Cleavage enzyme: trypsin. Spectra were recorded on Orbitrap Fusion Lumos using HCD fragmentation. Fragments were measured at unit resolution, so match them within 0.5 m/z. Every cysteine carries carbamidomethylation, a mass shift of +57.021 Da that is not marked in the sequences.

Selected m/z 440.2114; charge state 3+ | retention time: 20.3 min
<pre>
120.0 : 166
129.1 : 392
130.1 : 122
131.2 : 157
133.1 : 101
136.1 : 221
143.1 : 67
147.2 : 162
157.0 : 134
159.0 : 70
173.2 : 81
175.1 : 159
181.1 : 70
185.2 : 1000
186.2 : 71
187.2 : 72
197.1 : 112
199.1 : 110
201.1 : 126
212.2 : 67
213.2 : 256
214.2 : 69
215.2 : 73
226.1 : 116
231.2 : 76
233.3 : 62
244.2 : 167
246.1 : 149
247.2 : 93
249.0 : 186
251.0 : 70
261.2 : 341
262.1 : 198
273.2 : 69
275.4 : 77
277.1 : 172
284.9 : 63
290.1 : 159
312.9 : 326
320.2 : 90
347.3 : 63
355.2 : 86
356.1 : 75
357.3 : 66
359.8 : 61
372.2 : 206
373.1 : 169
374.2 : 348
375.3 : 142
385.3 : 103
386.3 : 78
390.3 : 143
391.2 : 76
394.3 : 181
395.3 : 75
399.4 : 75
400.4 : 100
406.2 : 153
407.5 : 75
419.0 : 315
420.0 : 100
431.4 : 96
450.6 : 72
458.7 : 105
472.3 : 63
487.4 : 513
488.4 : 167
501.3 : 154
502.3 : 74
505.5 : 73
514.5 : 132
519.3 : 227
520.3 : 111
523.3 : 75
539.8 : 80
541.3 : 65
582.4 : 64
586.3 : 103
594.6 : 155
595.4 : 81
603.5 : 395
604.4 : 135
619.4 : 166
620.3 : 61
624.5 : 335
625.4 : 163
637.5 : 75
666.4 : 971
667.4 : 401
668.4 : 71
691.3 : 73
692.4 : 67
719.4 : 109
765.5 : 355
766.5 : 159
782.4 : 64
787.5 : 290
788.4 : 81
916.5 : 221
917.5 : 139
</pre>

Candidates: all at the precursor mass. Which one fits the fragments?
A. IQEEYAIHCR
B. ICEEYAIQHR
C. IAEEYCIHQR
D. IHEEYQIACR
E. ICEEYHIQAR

Option E. For the b and y ions, the match counts are 3 for A, 12 for B, 6 for C, 6 for D and 14 for E.

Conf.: 0.99
Matched peaks: 175.1 is y1 | 374.2 is y3 | 487.4 is y4 | 244.2 is y4^2 | 624.5 is y5 | 312.9 is y5^2 | 787.5 is y6 | 394.3 is y6^2 | 916.5 is y7 | 458.7 is y7^2 | 523.3 is y8^2 | 603.5 is y9^2 | 246.1 is y2 or a2 | 136.1 is immonium Y | 488.4 is y4 iso1 | 625.4 is y5 iso1 | 788.4 is y6 iso1 | 917.5 is y7 iso1